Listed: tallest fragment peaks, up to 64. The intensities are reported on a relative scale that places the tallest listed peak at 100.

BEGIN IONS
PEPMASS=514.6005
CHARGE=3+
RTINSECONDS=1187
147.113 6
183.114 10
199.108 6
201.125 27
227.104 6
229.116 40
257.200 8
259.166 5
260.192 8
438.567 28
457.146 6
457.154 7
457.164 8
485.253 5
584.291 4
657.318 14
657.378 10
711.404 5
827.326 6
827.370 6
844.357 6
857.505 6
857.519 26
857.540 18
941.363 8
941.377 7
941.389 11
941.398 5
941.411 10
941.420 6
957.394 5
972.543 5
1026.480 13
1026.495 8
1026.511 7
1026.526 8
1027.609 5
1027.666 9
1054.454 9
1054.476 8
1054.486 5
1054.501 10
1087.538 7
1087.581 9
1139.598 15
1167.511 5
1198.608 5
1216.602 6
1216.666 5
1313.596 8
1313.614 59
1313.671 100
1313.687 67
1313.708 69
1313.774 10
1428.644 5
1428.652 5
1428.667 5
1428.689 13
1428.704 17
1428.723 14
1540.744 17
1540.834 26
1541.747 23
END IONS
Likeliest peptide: IDPEDDVRDNILK
Confidence: 0.99
Chemical formula: C65H108N18O25; Precursor mass error: +4.1 ppm; Explained intensity: 34%; Cleavages seen: 8 of 12; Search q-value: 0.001; Observed mass: 1540.780 Da; Residues whose order the peaks leave open: V7-I11
Ion assignments:
147.113 y1
201.125 a2
229.116 b2
260.192 y2
438.567 y11+++
457.154 int DPED
485.253 int VRDN
657.318 y11++
857.519 y7
972.543 y8
1087.581 y9
1198.608 y10-H2O
1216.602 y10
1313.671 y11
1428.704 y12

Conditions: The sample was sourced from Homo sapiens. Experimental condition: run type: fraction series; strain: IHW09063; material: HLA-homozygous B lymphoblastoid cells; medium: RPMI with 15% fetal bovine serum and sodium pyruvate; extract: HLA-DQ-bound peptides (SPVL3 antibody affinity eluate); fraction: RP-HPLC fraction 19. No protease digestion was performed before the peptides were measured. MS used: TripleTOF 5600.